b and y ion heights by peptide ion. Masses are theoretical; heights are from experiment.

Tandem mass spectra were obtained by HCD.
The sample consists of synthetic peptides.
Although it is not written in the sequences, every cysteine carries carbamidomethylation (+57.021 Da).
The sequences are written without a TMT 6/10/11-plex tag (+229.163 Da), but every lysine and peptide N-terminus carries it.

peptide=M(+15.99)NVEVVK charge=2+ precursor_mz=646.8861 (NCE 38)
m=376.276;h=100.0 <y(1)+>
m=377.206;h=21.0 <b(1)+>
m=475.344;h=55.0 <y(2)+>
m=491.249;h=12.0 <b(2)+>
m=574.413;h=51.0 <y(3)+>
m=590.317;h=12.0 <b(3)+>
m=703.455;h=50.0 <y(4)+>
m=719.360;h=17.0 <b(4)+>
m=802.524;h=21.0 <y(5)+>
m=818.428;h=10.0 <b(5)+>
m=916.567;h=39.0 <y(6)+>

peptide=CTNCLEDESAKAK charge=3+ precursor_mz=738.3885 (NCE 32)
m=376.276;h=19.0 <y(1)+>
m=390.201;h=17.0 <b(1)+>
m=402.789;h=7.0 <y(3)++>
m=438.308;h=13.0 <y(4)++>
m=447.313;h=19.0 <y(2)+>
m=481.824;h=37.0 <y(5)++>
m=491.249;h=7.0 <b(2)+>
m=546.345;h=100.0 <y(6)++>
m=603.858;h=20.0 <y(7)++>
m=605.291;h=8.0 <b(3)+>
m=668.380;h=8.0 <y(8)++>
m=724.922;h=9.0 <y(9)++>
m=765.322;h=11.0 <b(4)+>
m=804.571;h=7.0 <y(3)+>
m=804.937;h=7.0 <y(10)++>
m=861.958;h=15.0 <y(11)++>
m=875.608;h=5.0 <y(4)+>
m=878.406;h=8.0 <b(5)+>
m=883.926;h=23.0 <b(11)++>
m=912.482;h=24.0 <y(12)++>
m=919.445;h=14.0 <b(12)++>
m=962.640;h=5.0 <y(5)+>
m=1007.449;h=13.0 <b(6)+>
m=1091.682;h=4.0 <y(6)+>
m=1122.476;h=42.0 <b(7)+>
m=1206.709;h=5.0 <y(7)+>
m=1251.518;h=11.0 <b(8)+>
m=1335.752;h=2.0 <y(8)+>
m=1338.550;h=3.0 <b(9)+>
m=1409.587;h=2.0 <b(10)+>

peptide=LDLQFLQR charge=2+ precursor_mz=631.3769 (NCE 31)
m=175.119;h=65.0 <y(1)+>
m=303.178;h=7.0 <y(2)+>
m=343.254;h=27.0 <b(1)+>
m=416.262;h=6.0 <y(3)+>
m=458.281;h=97.0 <b(2)+>
m=563.330;h=7.0 <y(4)+>
m=571.365;h=18.0 <b(3)+>
m=691.389;h=12.0 <y(5)+>
m=699.424;h=67.0 <b(4)+>
m=804.473;h=100.0 <y(6)+>
m=846.492;h=76.0 <b(5)+>
m=919.500;h=42.0 <y(7)+>
m=959.576;h=47.0 <b(6)+>
m=1087.635;h=35.0 <b(7)+>

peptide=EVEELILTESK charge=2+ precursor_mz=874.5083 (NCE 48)
m=359.213;h=100.0 <b(1)+>
m=376.276;h=15.0 <y(1)+>
m=458.281;h=33.0 <b(2)+>
m=463.308;h=18.0 <y(2)+>
m=587.324;h=52.0 <b(3)+>
m=592.350;h=6.0 <y(3)+>
m=693.398;h=7.0 <y(4)+>
m=716.366;h=72.0 <b(4)+>
m=806.482;h=5.0 <y(5)+>
m=829.450;h=25.0 <b(5)+>
m=919.566;h=1.0 <y(6)+>
m=942.535;h=7.0 <b(6)+>
m=1055.619;h=1.0 <b(7)+>

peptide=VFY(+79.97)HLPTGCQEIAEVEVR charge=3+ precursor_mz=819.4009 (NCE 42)
m=175.119;h=48.0 <y(1)+>
m=274.187;h=67.0 <y(2)+>
m=329.239;h=57.0 <b(1)+>
m=403.230;h=9.0 <y(3)+>
m=428.701;h=100.0 <b(4)++>
m=476.307;h=89.0 <b(2)+>
m=485.243;h=12.0 <b(5)++>
m=502.298;h=23.0 <y(4)+>
m=631.341;h=15.0 <y(5)+>
m=702.378;h=40.0 <y(6)+>
m=719.337;h=84.0 <b(3)+>
m=815.462;h=27.0 <y(7)+>
m=821.370;h=4.0 <b(11)++>
m=856.396;h=64.0 <b(4)+>
m=944.505;h=23.0 <y(8)+>
m=969.480;h=17.0 <b(5)+>
m=1072.563;h=11.0 <y(9)+>
m=1232.594;h=7.0 <y(10)+>
m=1289.615;h=16.0 <y(11)+>
m=1390.663;h=15.0 <y(12)+>
m=1487.716;h=19.0 <y(13)+>

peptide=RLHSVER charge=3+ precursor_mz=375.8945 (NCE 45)
m=175.119;h=100.0 <y(1)+>
m=193.639;h=16.0 <b(1)++>
m=304.162;h=11.0 <y(2)+>
m=314.164;h=3.0 <y(5)++>
m=318.711;h=8.0 <b(3)++>
m=362.227;h=4.0 <b(4)++>
m=386.271;h=5.0 <b(1)+>
m=403.230;h=11.0 <y(3)+>
m=490.262;h=36.0 <y(4)+>
m=499.355;h=2.0 <b(2)+>
m=627.321;h=9.0 <y(5)+>
m=740.405;h=4.0 <y(6)+>

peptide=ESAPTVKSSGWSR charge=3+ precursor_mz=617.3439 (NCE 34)
m=175.119;h=95.0 <y(1)+>
m=262.151;h=12.0 <y(2)+>
m=359.213;h=71.0 <b(1)+>
m=446.245;h=37.0 <b(2)+>
m=448.230;h=4.0 <y(3)+>
m=505.252;h=9.0 <y(4)+>
m=517.282;h=81.0 <b(3)+>
m=518.790;h=24.0 <y(7)++>
m=568.325;h=19.0 <y(8)++>
m=586.358;h=90.0 <b(7)++>
m=592.284;h=14.0 <y(5)+>
m=618.849;h=5.0 <y(9)++>
m=629.874;h=34.0 <b(8)++>
m=667.375;h=100.0 <y(10)++>
m=673.390;h=33.0 <b(9)++>
m=679.316;h=32.0 <y(6)+>
m=701.901;h=85.0 <b(10)++>
m=702.893;h=37.0 <y(11)++>
m=715.382;h=21.0 <b(5)+>
m=746.409;h=75.0 <y(12)++>
m=794.940;h=33.0 <b(11)++>
m=814.451;h=10.0 <b(6)+>
m=838.456;h=58.0 <b(12)++>
m=1036.574;h=7.0 <y(7)+>

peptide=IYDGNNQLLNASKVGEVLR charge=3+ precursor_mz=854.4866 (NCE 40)
m=175.119;h=75.0 <y(1)+>
m=288.203;h=10.0 <y(2)+>
m=343.254;h=78.0 <b(1)+>
m=387.271;h=25.0 <y(3)+>
m=506.318;h=43.0 <b(2)+>
m=515.335;h=3.0 <y(7)++>
m=516.314;h=7.0 <y(4)+>
m=558.851;h=7.0 <y(8)++>
m=573.336;h=28.0 <y(5)+>
m=594.369;h=12.0 <y(9)++>
m=621.345;h=100.0 <b(3)+>
m=651.391;h=12.0 <y(10)++>
m=672.404;h=23.0 <y(6)+>
m=678.366;h=28.0 <b(4)+>
m=707.933;h=10.0 <y(11)++>
m=792.409;h=52.0 <b(5)+>
m=828.504;h=5.0 <y(13)++>
m=885.525;h=4.0 <y(14)++>
m=906.452;h=41.0 <b(6)+>
m=945.528;h=5.0 <b(13)++>
m=971.058;h=18.0 <y(16)++>
m=995.062;h=2.0 <b(14)++>
m=1023.573;h=2.0 <b(15)++>
m=1028.571;h=10.0 <y(17)++>
m=1029.662;h=10.0 <y(7)+>
m=1034.510;h=46.0 <b(7)+>
m=1088.094;h=5.0 <b(16)++>
m=1110.103;h=8.0 <y(18)++>
m=1116.694;h=22.0 <y(8)+>
m=1137.628;h=2.0 <b(17)++>
m=1147.594;h=19.0 <b(8)+>
m=1187.731;h=23.0 <y(9)+>
m=1194.170;h=11.0 <b(18)++>
m=1260.679;h=10.0 <b(9)+>
m=1301.774;h=36.0 <y(10)+>
m=1374.721;h=5.0 <b(10)+>
m=1414.858;h=27.0 <y(11)+>
m=1445.759;h=2.0 <b(11)+>
m=1527.942;h=10.0 <y(12)+>
m=1656.001;h=3.0 <y(13)+>

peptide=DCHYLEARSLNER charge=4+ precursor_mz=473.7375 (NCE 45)
m=175.119;h=52.0 <y(1)+>
m=304.162;h=6.0 <y(2)+>
m=321.647;h=15.0 <b(3)++>
m=345.197;h=100.0 <b(1)+>
m=387.714;h=2.0 <y(6)++>
m=403.179;h=7.0 <b(4)++>
m=418.204;h=11.0 <y(3)+>
m=423.233;h=34.0 <y(7)++>
m=459.721;h=1.0 <b(5)++>
m=487.754;h=8.0 <y(8)++>
m=505.228;h=47.0 <b(2)+>
m=524.242;h=2.0 <b(6)++>
m=531.289;h=7.0 <y(4)+>
m=544.296;h=16.0 <y(9)++>
m=618.321;h=17.0 <y(5)+>
m=625.828;h=12.0 <y(10)++>
m=642.287;h=15.0 <b(3)+>

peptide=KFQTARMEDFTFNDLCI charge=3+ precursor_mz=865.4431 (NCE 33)
m=132.102;h=2.5 <y(1)+>
m=292.133;h=37.5 <y(2)+>
m=405.217;h=1.3 <y(3)+>
m=587.428;h=2.5 <b(1)+>
m=595.874;h=2.5 <b(6)++>
m=725.916;h=5.0 <b(8)++>
m=783.429;h=28.8 <b(9)++>
m=907.487;h=12.5 <b(11)++>
m=981.021;h=7.5 <b(12)++>
m=1038.043;h=8.8 <b(13)++>
m=1095.556;h=100.0 <b(14)++>
m=1152.098;h=22.5 <b(15)++>

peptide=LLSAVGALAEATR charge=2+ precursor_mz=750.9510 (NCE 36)
m=175.119;h=40.0 <y(1)+>
m=276.167;h=6.0 <y(2)+>
m=343.254;h=100.0 <b(1)+>
m=347.204;h=41.0 <y(3)+>
m=456.338;h=45.0 <b(2)+>
m=476.246;h=4.0 <y(4)+>
m=543.370;h=24.0 <b(3)+>
m=547.283;h=5.0 <y(5)+>
m=614.407;h=26.0 <b(4)+>
m=660.367;h=4.0 <y(6)+>
m=713.476;h=19.0 <b(5)+>
m=731.405;h=4.0 <y(7)+>
m=770.497;h=14.0 <b(6)+>
m=788.426;h=22.0 <y(8)+>
m=841.534;h=23.0 <b(7)+>
m=887.495;h=11.0 <y(9)+>
m=954.619;h=8.0 <b(8)+>
m=958.532;h=10.0 <y(10)+>
m=1025.656;h=5.0 <b(9)+>
m=1045.564;h=25.0 <y(11)+>
m=1154.698;h=4.0 <b(10)+>
m=1158.648;h=21.0 <y(12)+>
m=1225.735;h=1.0 <b(11)+>